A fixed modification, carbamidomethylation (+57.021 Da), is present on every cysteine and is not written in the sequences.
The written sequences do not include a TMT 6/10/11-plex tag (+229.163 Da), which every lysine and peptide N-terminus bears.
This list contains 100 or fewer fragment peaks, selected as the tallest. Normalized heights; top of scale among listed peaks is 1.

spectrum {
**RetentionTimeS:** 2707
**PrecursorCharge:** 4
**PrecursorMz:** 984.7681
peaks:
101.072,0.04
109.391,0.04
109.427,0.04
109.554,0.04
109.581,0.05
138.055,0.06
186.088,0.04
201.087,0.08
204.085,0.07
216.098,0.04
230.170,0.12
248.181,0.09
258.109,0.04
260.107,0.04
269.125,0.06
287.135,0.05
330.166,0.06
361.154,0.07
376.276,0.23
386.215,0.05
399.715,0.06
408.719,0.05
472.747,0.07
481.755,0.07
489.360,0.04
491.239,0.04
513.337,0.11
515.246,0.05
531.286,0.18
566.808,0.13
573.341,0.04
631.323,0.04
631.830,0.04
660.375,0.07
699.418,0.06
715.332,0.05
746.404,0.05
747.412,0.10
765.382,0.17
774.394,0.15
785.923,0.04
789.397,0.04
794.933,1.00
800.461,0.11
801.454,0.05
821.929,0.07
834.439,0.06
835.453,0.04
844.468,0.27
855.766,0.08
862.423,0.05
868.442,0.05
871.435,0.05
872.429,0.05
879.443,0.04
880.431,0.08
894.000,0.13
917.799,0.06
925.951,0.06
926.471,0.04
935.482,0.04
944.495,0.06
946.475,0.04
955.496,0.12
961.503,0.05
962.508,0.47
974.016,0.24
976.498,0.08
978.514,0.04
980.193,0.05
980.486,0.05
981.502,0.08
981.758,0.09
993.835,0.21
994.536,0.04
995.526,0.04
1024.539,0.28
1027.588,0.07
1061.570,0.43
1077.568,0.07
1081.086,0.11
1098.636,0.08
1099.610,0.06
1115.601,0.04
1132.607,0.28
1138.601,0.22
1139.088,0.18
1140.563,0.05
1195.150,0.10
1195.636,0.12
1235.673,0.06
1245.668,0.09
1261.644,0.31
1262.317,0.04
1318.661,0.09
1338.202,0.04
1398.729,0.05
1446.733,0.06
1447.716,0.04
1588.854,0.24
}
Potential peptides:
* IETSSSQVAEGQTLDLTCVVPGQAHAQVTWHK | 99%
Chemical formula: C165[13C]8H277N45[15N]2O55S
Error: +4.6 ppm
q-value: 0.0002
Observed mass: 3935.043 Da
Stretches of unproven order: I1-T3, G22-A24, Q27-V28
Fragment annotation: 101.072 (immonium Q), 186.088 (int. GQ), 201.087 (int. AE), 216.098 (int. SQ), 230.170 (tag ion), 258.109 (int. AEG), 260.107 (int. CV), 269.125 (int. GQT-H2O), 287.135 (int. GQT), 330.166 (int. TLD), 361.154 (int. TCV), 376.276 (y1+), 491.239 (int. PGQAH), 513.337 (y2+), 573.341 (b3+), 660.375 (b4+), 699.418 (y3+), 746.404 (y11++), 747.412 (b5+), 785.923 (y12-H2O++), 794.933 (y12++), 800.461 (y4+), 834.439 (b6+), 835.453 (y13-H2O++), 844.468 (y13++), 894.000 (y14++), 935.482 (y23+++), 944.495 (b7-H2O+), 962.508 (b7+), 974.016 (y15++), 1024.539 (y16++), 1027.588 (y6+), 1061.570 (b8+), 1081.086 (y17++), 1098.636 (y7+), 1132.607 (b9+), 1138.601 (y18++), 1195.150 (y19++), 1235.673 (y8+), 1245.668 (y20++), 1261.644 (b10+), 1318.661 (b11+), 1338.202 (y22++), 1446.733 (b12+), 1588.854 (y12+)

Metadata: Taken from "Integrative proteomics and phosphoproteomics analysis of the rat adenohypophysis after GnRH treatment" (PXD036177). In terms of species, the sample is from Rattus norvegicus. Conditions of this sample: material: adenohypophysis; multiplexed conditions: negative control and GnRH (gonadorelin) treated. For digestion, trypsin was used. Spectra were recorded on Q Exactive HF using HCD fragmentation.